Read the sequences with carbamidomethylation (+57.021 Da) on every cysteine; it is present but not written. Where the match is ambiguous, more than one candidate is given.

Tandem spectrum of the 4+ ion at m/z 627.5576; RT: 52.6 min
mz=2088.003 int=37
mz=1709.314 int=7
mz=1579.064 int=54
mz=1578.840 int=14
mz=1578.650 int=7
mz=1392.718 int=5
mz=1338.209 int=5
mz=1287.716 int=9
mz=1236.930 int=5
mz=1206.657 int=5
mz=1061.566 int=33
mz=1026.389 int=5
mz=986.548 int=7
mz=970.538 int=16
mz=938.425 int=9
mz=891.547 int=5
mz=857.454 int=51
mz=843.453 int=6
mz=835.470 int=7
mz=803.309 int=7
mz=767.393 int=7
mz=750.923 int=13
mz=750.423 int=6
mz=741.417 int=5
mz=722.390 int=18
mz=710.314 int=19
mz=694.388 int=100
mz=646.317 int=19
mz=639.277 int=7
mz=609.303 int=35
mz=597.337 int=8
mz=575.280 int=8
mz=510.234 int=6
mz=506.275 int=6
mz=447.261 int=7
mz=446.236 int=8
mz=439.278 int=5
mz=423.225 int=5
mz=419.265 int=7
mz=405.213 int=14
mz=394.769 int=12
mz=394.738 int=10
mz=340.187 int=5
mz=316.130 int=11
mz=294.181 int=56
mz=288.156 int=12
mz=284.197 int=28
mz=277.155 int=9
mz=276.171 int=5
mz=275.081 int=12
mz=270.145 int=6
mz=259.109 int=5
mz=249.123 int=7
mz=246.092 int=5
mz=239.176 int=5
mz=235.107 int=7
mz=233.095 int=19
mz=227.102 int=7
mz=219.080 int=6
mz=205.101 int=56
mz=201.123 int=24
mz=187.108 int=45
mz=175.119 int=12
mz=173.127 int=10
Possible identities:
1. SVTMNCEADGRPKPEIIWEFK 99%
Formula: C110H171N29O34S2 | Calculated mass: 2506.1985 Da | Error: +1.1 ppm | Share of listed intensity explained: 28% | Bonds covered: 10 of 20 | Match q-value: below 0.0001 | Protein match: Hemicentin-1 (A0A5K4FDL1) | Protein's organism: Schistosoma mansoni | Precursor neutral mass: 2506.201 Da | Stretches of unproven order: S1-V2, M4-E7, A8-D9, G10-K13, P14-E15, F20-K21
Ions assigned:
mz=2088.003 int=37 ann=unknown
mz=1709.314 int=7 ann=unknown
mz=1579.064 int=54 ann=unknown
mz=1578.840 int=14 ann=unknown
mz=1578.650 int=7 ann=unknown
mz=1392.718 int=5 ann=unknown
mz=1338.209 int=5 ann=unknown
mz=1287.716 int=9 ann=unknown
mz=1236.930 int=5 ann=unknown
mz=1206.657 int=5 ann=unknown
mz=1061.566 int=33 ann=y8
mz=1026.389 int=5 ann=unknown
mz=986.548 int=7 ann=unknown
mz=970.538 int=16 ann=unknown
mz=938.425 int=9 ann=unknown
mz=891.547 int=5 ann=unknown
mz=857.454 int=51 ann=unknown
mz=843.453 int=6 ann=y14^2+
mz=835.470 int=7 ann=y6
mz=803.309 int=7 ann=unknown
mz=767.393 int=7 ann=unknown
mz=750.923 int=13 ann=unknown
mz=750.423 int=6 ann=y12^2+
mz=741.417 int=5 ann=y12-H2O^2+
mz=722.390 int=18 ann=y5
mz=710.314 int=19 ann=unknown
mz=694.388 int=100 ann=unknown
mz=646.317 int=19 ann=unknown
mz=639.277 int=7 ann=unknown
mz=609.303 int=35 ann=y4
mz=597.337 int=8 ann=unknown
mz=575.280 int=8 ann=unknown
mz=510.234 int=6 ann=unknown
mz=506.275 int=6 ann=unknown
mz=447.261 int=7 ann=unknown
mz=446.236 int=8 ann=unknown
mz=439.278 int=5 ann=internal GRPK
mz=423.225 int=5 ann=y3
mz=419.265 int=7 ann=unknown
mz=405.213 int=14 ann=y3-H2O
mz=394.769 int=12 ann=unknown
mz=394.738 int=10 ann=unknown
mz=340.187 int=5 ann=internal PEI
mz=316.130 int=11 ann=unknown
mz=294.181 int=56 ann=y2
mz=288.156 int=12 ann=b3
mz=284.197 int=28 ann=unknown
mz=277.155 int=9 ann=y2-NH3
mz=276.171 int=5 ann=y2-H2O
mz=275.081 int=12 ann=unknown
mz=270.145 int=6 ann=b3-H2O
mz=259.109 int=5 ann=unknown
mz=249.123 int=7 ann=unknown
mz=246.092 int=5 ann=unknown
mz=239.176 int=5 ann=unknown
mz=235.107 int=7 ann=unknown
mz=233.095 int=19 ann=unknown
mz=227.102 int=7 ann=unknown
mz=219.080 int=6 ann=unknown
mz=205.101 int=56 ann=unknown
mz=201.123 int=24 ann=unknown
mz=187.108 int=45 ann=b2
mz=175.119 int=12 ann=unknown
mz=173.127 int=10 ann=unknown

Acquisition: The origin of the sample is Schistosoma mansoni. Sample details: material: esophageal fragment; time: adult, 45 days after mouse infection. Digestion of the proteins employed trypsin.